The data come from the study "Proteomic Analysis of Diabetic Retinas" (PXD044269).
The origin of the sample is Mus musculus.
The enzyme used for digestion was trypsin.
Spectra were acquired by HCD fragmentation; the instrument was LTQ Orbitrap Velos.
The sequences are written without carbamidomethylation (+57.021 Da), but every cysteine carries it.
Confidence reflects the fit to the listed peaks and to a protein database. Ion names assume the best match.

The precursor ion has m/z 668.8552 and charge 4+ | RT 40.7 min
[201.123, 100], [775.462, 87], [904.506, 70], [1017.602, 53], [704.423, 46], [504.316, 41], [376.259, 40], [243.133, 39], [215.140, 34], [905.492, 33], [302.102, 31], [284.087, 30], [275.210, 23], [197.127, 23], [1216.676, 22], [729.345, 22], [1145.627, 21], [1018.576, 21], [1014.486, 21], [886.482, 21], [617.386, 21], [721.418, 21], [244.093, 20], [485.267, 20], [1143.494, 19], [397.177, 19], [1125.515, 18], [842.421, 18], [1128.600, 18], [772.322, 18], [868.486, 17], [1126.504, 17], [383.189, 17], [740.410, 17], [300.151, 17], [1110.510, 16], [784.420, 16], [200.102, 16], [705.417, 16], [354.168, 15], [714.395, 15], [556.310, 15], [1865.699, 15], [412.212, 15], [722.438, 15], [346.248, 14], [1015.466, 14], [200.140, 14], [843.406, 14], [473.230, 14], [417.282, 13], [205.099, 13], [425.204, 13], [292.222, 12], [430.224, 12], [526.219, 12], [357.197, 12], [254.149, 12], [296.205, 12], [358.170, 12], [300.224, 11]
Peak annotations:
- y(2), 275.210
- y(3), 346.248
- y(4), 417.282
- y(5), 504.316
- y(6), 617.386
- y(7), 704.423
- y(8), 775.462
- y(9), 904.506
- y(10), 1017.602
- y(12), 1216.676
- b(2), 201.123
- y(9)-H2O, 886.482
Ranked matches:
* SLEGDLEDLKDQIAQLEASLSAAKK | high
Molecular formula: C114H194N30O43 | Theoretical neutral mass: 2671.3916 Da | Mass error: +0.0 ppm | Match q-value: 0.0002 | Protein: Lamin-B1 (Lmnb1, P14733) | Location: 159-183 | Organism: Mus musculus | Order taken from the database: S1-L2, E3-I13, A14-Q15